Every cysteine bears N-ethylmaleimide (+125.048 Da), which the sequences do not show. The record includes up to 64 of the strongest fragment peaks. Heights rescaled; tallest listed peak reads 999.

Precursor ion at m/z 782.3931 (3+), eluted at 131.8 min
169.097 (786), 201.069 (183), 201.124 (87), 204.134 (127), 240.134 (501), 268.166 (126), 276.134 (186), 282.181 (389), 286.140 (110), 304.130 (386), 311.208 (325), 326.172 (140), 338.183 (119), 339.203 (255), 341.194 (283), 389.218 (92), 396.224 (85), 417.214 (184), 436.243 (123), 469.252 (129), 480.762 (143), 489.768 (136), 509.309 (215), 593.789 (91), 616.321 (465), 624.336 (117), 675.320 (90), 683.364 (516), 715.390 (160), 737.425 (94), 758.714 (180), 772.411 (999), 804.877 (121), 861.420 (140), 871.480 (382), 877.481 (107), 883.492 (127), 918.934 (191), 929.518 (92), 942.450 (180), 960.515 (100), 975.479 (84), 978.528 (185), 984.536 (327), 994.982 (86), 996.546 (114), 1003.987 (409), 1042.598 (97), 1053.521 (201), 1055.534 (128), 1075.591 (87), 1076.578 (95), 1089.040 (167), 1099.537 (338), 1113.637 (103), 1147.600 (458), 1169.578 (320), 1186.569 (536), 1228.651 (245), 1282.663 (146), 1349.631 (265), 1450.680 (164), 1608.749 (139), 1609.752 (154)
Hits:
1. APAVGIDLGTTYSCVGVFQHGK - near certain, 99%
Precursor error: +2.3 ppm | Cleavages seen: 19 of 21 | Precursor neutral mass: 2344.157 Da
Labelled peaks:
169.097 786 b2
201.069 183 unknown
201.124 87 unknown
204.134 127 y2
240.134 501 b3
268.166 126 internal-PAV
276.134 186 internal-FQ
282.181 389 unknown
286.140 110 internal-GID
304.130 386 unknown
311.208 325 a4
326.172 140 unknown
338.183 119 unknown
339.203 255 b4
341.194 283 y3
389.218 92 unknown
396.224 85 b5
417.214 184 unknown
436.243 123 y8^2
469.252 129 y4
480.762 143 unknown
489.768 136 unknown
509.309 215 b6
593.789 91 y10^2
616.321 465 y5
624.336 117 b7
675.320 90 y11^2
683.364 516 unknown
715.390 160 y6
737.425 94 b8
758.714 180 y21^3
772.411 999 y7
804.877 121 y14^2
861.420 140 y15^2
871.480 382 y8
877.481 107 b10-H2O
883.492 127 unknown
918.934 191 y16^2
929.518 92 unknown
942.450 180 unknown
960.515 100 unknown
975.479 84 y17^2
978.528 185 b11-H2O
984.536 327 unknown
994.982 86 y18-H2O^2
996.546 114 b11
1003.987 409 y18^2
1042.598 97 unknown
1053.521 201 y19^2
1055.534 128 unknown
1075.591 87 unknown
1076.578 95 unknown
1089.040 167 y20^2
1099.537 338 y9
1113.637 103 unknown
1147.600 458 unknown
1169.578 320 unknown
1186.569 536 y10
1228.651 245 unknown
1282.663 146 unknown
1349.631 265 y11
1450.680 164 y12
1608.749 139 y14
1609.752 154 y14 isotope

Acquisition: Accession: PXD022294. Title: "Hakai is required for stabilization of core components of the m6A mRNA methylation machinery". The sample comes from Drosophila melanogaster. Conditions of this sample: strain: S2R+; material: cells; silac mix: Hakai knockdown (heavy) vs lacZ control knockdown (light), forward. Digestion of the proteins employed trypsin. Mass spectrometer: Q Exactive Plus. Fragmentation method: HCD.